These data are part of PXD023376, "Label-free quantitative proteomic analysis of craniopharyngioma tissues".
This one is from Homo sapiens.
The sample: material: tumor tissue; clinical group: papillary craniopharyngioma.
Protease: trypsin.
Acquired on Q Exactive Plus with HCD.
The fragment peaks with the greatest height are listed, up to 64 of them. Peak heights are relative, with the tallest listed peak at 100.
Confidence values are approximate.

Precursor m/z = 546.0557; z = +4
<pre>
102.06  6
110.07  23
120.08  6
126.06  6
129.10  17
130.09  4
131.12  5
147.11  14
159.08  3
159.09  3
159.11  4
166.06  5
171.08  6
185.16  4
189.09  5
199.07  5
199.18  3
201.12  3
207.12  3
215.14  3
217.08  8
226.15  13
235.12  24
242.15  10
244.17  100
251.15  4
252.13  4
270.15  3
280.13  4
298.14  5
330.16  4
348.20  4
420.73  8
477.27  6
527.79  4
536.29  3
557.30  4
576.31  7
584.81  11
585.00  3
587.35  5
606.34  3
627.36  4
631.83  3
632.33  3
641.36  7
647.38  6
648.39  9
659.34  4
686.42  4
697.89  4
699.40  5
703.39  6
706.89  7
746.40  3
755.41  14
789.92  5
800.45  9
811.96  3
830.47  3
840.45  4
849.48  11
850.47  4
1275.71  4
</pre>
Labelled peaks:
- y1, 147.11
- y2, 244.17
- y7, 699.40
- y8, 800.45
- y13++, 703.39
- y16+++, 585.00
- b2, 217.08
- y1-H2O, 129.10
- y1-NH3, 130.09
- y2-H2O, 226.15
- b2-H2O, 199.07
- b3-H2O, 298.14
- b15-H2O++, 789.92
- a1, 102.06
- a2, 189.09
- internal TG, 159.08
- internal PH-CO, 207.12
- internal LT, 215.14
- internal PH, 235.12
- internal LQ, 242.15
- internal HL, 251.15
- internal LPH, 348.20
- Imm-H, 110.07
Best candidate: ESVLPHLQVQHLTGGLIDPK (0.90)
Formula: C98H161N27O29
Theoretical neutral mass: 2180.1954 Da
Bond coverage: 7 of 19
From protein: Envoplakin (EVPL, Q92817)
Protein's organism: Homo sapiens
Measured neutral mass: 2180.194 Da
Order taken from the database: E1-S2, V3-L4, P5-L7, Q8-L12, G14-D18